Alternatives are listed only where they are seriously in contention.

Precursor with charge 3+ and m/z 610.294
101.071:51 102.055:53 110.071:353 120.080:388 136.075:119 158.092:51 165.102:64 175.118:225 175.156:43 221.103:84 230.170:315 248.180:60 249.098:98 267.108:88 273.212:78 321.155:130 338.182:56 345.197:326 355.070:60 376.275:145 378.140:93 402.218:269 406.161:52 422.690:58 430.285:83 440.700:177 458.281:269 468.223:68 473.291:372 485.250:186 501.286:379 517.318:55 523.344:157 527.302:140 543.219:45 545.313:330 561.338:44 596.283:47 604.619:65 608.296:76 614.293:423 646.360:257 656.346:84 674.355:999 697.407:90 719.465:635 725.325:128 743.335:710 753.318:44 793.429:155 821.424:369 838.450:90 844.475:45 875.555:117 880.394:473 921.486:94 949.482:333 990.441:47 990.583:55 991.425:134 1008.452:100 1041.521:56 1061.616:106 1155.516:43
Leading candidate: (+229.16)-DISEFQHEEFYR
P(correct): 99%
Modifications: a TMT 6/10/11-plex tag on the N-terminus; Elemental formula: C80[13C]4H118N19[15N]O26; Monoisotopic mass: 1827.8631 Da; Share of listed intensity explained: 72%; Bond coverage: 11 of 11; Observed mass: 1827.860 Da; Order not shown by the fragments: none
Fragment annotation: {"101.07": "Imm-Q", "102.06": "Imm-E", "110.07": "Imm-H", "120.08": "Imm-F", "136.08": "Imm-Y", "158.09": "y_1-NH3", "175.12": "y_1", "230.17": "tag ion", "249.10": "int. HE-H2O", "267.11": "int. HE", "321.16": "y_2-NH3", "338.18": "y_2", "345.20": "b_1", "406.16": "int. EEF", "430.29": "a_2", "440.70": "y_6++", "458.28": "b_2", "468.22": "y_3-NH3", "485.25": "y_3", "517.32": "a_3", "527.30": "b_3-H2O", "543.22": "int. HEEF", "545.31": "b_3", "596.28": "y_4-H2O", "604.62": "parent-NH3+++", "608.30": "b_8++", "614.29": "y_4", "646.36": "a_4", "656.35": "b_4-H2O", "674.36": "b_4", "725.33": "y_5-H2O", "743.34": "y_5", "793.43": "a_5", "821.42": "b_5", "880.39": "y_6", "921.49": "a_6", "949.48": "b_6", "990.44": "y_7-H2O", "991.43": "y_7-NH3", "1008.45": "y_7", "1155.52": "y_8"}

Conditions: Derived from Mus musculus. The sample: strain: C57BL/6J; genotype: wild type. For digestion, trypsin was used. The instrument was Orbitrap Fusion Lumos.